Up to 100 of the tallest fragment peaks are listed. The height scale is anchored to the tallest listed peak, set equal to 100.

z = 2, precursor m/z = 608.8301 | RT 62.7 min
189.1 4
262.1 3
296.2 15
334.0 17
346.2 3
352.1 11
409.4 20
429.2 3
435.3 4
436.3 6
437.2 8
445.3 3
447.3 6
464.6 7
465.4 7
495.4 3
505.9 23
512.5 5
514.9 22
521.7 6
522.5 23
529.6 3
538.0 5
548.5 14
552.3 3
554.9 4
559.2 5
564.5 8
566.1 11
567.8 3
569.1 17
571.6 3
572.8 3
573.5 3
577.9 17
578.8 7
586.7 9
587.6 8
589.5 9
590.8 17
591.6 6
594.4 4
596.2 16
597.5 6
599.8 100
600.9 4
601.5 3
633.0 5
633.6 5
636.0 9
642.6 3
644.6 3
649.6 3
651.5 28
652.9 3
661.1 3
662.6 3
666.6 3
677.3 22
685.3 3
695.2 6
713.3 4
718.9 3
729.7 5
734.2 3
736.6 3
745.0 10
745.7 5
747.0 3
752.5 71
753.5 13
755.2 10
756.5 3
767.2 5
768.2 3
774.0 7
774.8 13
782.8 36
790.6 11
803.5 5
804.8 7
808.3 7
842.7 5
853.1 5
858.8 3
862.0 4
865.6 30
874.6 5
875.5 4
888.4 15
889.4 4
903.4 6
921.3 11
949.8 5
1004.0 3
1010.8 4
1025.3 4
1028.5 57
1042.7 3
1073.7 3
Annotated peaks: y2 +DR[Label:13C(6)] = 296.2 | y3 +I = 409.4 | y4 +L = 522.5 | y5 +E = 651.5 | y6 +T = 752.5 | y7 +L = 865.6 | y8 +Y = 1028.5 | y8^2 = 514.9 | b2 +TS = 189.1 | b3 +Y = 352.1 | b5 +LT = 566.1 | b7 +EL = 808.3 | b8 +I = 921.3 | b3-H2O = 334.0 | b4-H2O = 447.3 | b6-H2O = 677.3 | a4 = 437.2 | precursor-H2O^2 = 599.8 | y6+i = 753.5
Match: TSYLTELIDR[Label:13C(6)] - 99%
Elemental formula: C47[13C]6H87N13O19; Theoretical neutral mass: 1215.6442 Da; Precursor error: +1.2 ppm; Matched intensity: 48%; Observed mass: 1215.646 Da; Residues the ladder does not order: T1-S2, D9-R10

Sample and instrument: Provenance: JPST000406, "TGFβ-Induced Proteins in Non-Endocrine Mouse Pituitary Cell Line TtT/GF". The sample derives from Mus musculus. Sample details: strain: TtT/GF; material: cultured cells; silac mix: vehicle (light) and TGFβ (heavy); fraction: fraction 4. The peptides come from proteins digested with trypsin. The data come from LTQ Orbitrap. Low-resolution MS/MS; allow 0.5 m/z on fragment masses.